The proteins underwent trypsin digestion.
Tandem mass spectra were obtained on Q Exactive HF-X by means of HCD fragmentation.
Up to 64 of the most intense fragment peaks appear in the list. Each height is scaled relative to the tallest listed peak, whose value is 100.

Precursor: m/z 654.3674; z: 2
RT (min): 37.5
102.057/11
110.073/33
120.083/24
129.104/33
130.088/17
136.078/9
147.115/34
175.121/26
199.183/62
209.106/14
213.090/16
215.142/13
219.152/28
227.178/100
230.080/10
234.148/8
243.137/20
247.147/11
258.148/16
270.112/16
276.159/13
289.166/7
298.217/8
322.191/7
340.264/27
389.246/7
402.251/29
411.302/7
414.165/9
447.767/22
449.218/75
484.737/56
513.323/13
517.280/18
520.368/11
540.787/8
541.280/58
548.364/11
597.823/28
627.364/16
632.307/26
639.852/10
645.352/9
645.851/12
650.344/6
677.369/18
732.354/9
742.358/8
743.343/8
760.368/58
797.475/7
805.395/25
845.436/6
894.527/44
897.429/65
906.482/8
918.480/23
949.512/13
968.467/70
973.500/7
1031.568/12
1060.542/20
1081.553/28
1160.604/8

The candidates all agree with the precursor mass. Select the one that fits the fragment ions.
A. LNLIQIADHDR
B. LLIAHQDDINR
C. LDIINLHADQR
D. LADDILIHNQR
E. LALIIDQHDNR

B (LLIAHQDDINR). Looking at matched b and y ions, we get 3 for A, 18 for B, 2 for C, 2 for D and 7 for E.

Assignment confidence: confident
Annotated peaks: imm. H = 110.073 | y1 = 175.121 | a2 = 199.183 | AH internal = 209.106 | b2 = 227.178 | y2 = 289.166 | LIA internal = 298.217 | IAH internal = 322.191 | b3 = 340.264 | y3 = 402.251 | b4 = 411.302 | y7(2+) = 449.218 | y8(2+) = 484.737 | y4 = 517.280 | a5 = 520.368 | y9(2+) = 541.280 | b5 = 548.364 | y10(2+) = 597.823 | y5 = 632.307 | p-NH3(2+) = 645.851 | y6-H2O = 742.358 | y6-NH3 = 743.343 | y6 = 760.368 | y7 = 897.429 | b8 = 906.482 | y8 = 968.467 | y9 = 1081.553